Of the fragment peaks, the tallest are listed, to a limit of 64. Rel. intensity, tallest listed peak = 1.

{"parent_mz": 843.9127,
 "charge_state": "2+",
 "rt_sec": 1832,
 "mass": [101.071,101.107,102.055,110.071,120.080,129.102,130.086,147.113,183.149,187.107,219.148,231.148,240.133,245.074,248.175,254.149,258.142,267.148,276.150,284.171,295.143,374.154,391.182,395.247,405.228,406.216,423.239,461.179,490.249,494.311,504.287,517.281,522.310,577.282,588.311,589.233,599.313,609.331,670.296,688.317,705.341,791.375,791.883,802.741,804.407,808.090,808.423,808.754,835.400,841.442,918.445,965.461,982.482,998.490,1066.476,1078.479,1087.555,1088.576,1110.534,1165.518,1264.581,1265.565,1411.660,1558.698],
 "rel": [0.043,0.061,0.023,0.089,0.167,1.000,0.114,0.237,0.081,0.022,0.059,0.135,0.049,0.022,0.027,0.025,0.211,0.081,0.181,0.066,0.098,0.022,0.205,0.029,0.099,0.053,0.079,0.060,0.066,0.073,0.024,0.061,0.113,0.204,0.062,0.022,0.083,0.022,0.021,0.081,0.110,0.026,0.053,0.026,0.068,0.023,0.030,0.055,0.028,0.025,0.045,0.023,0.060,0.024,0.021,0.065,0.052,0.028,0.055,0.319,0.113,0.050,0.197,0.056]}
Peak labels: y1 147.11, y2 276.15, y3 391.18, y4 490.25, y5 577.28, y6 705.34, y7 804.41, y8 918.45, y9 1078.48, y10 1165.52, y11 1264.58, y13 1558.70, b3 423.24, b4 522.31, b5 609.33, b8 982.48, b9 1110.53, b12 1411.66, y1-18 129.10, y1-17 130.09, y2-18 258.14, y3-17 374.15, y6-17 688.32, b3-18 405.23, b3-17 406.22, b4-18 504.29, b8-17 965.46, a1 101.11, a2 248.18, a3 395.25, a4 494.31, prec-17^2+ 835.40, int(VS) 187.11, int(DE) 245.07, int(FF-28) 267.15, int(FF) 295.14, int(VSC[Carbamidomethyl]N) 461.18, immonium Q 101.07, immonium E 102.06, immonium F 120.08
Rank 1: KFFVSC[Carbamidomethyl]NVQSVDEK
How sure: 0.99
Elemental formula: C74H115N19O24S
Monoisotopic mass: 1685.8083 Da
Error: +1.5 ppm
Bond coverage: 12 of 13
Source protein: Acyl-coenzyme A thioesterase THEM4 (THEM4, Q5T1C6)
Residues: 207-220
Protein's organism: Homo sapiens
Residues the ladder does not order: none

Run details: The analysed material came from Homo sapiens. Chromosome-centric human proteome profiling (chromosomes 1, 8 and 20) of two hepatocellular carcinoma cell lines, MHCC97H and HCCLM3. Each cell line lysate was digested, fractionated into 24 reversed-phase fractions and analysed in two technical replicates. Cells lysed in 8 M urea with iodoacetamide, sequential Lys-C/trypsin in-solution digestion, C18 Sep-Pak cleanup, 24 reversed-phase peptide fractions, LC-MS/MS on Q Exactive, Mascot search against Swiss-Prot. The sample: run type: fraction series; strain: HCCLM3; material: cells; health: hepatocellular carcinoma; method: Q Exactive, data-dependent LC-MS/MS. Fragmentation = HCD.